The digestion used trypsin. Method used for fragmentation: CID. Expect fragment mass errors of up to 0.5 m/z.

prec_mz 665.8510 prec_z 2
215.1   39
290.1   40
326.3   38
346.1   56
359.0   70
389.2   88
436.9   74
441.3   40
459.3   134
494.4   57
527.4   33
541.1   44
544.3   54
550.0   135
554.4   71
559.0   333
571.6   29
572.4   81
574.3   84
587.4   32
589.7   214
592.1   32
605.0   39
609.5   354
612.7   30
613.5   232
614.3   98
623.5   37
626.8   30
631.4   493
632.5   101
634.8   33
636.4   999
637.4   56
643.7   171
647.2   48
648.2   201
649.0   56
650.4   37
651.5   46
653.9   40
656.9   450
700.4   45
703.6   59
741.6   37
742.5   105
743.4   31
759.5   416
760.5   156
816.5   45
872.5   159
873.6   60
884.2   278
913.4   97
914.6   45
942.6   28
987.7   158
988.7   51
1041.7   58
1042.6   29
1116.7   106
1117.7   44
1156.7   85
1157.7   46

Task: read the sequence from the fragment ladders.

A neutral mass of 1329.687 Da follows from the precursor at m/z 665.8510 with charge 2+.

y ions, from the C-terminus, starting at water plus a proton (19.018):
y2 290.1: +271.1 = a gap (could be D + R, in either order)
y3 389.2: +99.1 = V
y4 574.3: +185.1 = K(+57.02)
y5 631.4: +57.1 = G
y6 759.5: +128.1 = K/Q
y7 872.5: +113.0 = L/I
y8 987.7: +115.2 = D
y9 1116.7: +129.0 = E
How far from the last y ion to MH+? 214.0 = a gap (could be D + V, or L/I + T, in either order)

Beginning at a proton (1.007), read the b ions from the N-terminus:
b2 215.1: +214.1 = a gap (could be D + V, or L/I + T, in either order)
b4 459.3: +244.2 = a gap (could be D + E, or F + P, or L/I + M, or M(+15.99) + P, in either order)
b5 572.4: +113.1 = L/I
b6 700.4: +128.0 = K/Q
b8 942.6: +242.2 = a gap (could be E + L/I, or K/Q + N, in either order)
b9 1041.7: +99.1 = V
b10 1156.7: +115.0 = D
From the last b ion to the whole peptide (MH+ - H2O): 156.0 = R

From these steps alone: (214.1 Da)EDL(K/Q)GK(cam)VDR. L = Leu or Ile.

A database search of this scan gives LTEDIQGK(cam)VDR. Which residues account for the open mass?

- LT: calculated 214.132, observed 214.1
Whole peptide: calculated 1329.689 Da, measured 1329.687.

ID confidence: high, 90%
Ion assignments: 290.1 -> y2, 389.2 -> y3, 574.3 -> y4, 631.4 -> y5, 759.5 -> y6, 872.5 -> y7, 436.9 -> y7 2+, 987.7 -> y8, 494.4 -> y8 2+, 1116.7 -> y9, 559.0 -> y9 2+, 609.5 -> y10 2+, 215.1 -> b2, 459.3 -> b4, 572.4 -> b5, 700.4 -> b6, 942.6 -> b8, 1041.7 -> b9, 1156.7 -> b10, 742.5 -> y6-NH3, 550.0 -> y9-H2O 2+, 326.3 -> b3-H2O, 441.3 -> b4-H2O, 554.4 -> b5-H2O, 544.3 -> a5, 656.9 -> prec-H2O 2+, 632.5 -> y5 isotope, 743.4 -> y6-NH3 isotope, 760.5 -> y6 isotope, 873.6 -> y7 isotope, 988.7 -> y8 isotope, 1042.6 -> b9 isotope, 1117.7 -> y9 isotope, 1157.7 -> b10 isotope